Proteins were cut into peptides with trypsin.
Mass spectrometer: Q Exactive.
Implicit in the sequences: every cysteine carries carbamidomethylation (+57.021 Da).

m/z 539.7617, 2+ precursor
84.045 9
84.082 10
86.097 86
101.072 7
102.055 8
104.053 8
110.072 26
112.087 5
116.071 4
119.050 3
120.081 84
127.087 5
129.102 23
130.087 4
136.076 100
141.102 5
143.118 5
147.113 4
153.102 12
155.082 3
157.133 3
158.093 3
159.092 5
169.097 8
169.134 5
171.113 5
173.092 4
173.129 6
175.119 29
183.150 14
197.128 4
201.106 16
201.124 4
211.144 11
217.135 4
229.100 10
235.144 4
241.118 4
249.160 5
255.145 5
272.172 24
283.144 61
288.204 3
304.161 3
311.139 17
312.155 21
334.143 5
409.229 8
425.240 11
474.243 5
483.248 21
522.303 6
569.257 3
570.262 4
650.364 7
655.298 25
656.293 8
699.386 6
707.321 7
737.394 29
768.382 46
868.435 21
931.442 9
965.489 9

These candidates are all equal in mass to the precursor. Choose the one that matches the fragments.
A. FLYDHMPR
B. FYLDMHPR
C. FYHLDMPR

B - FYLDMHPR.

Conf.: secure, 99%
Assigned peaks:
* 86.097 = immonium L/I
* 104.053 = immonium M
* 110.072 = immonium H
* 112.087 = immonium R-NH3
* 120.081 = immonium F
* 136.076 = immonium Y
* 158.093 = y1-NH3
* 175.119 = y1
* 255.145 = y2-NH3
* 272.172 = y2
* 283.144 = a2
* 311.139 = b2
* 409.229 = y3
* 655.298 = y5
* 768.382 = y6
* 931.442 = y7
Looks chimeric with: LPMSQAYLR (2+, m/z 539.79): b2 211.144, y2 288.204, y4 522.303, y5 650.364, y6 737.394, y7 868.435, y8 965.489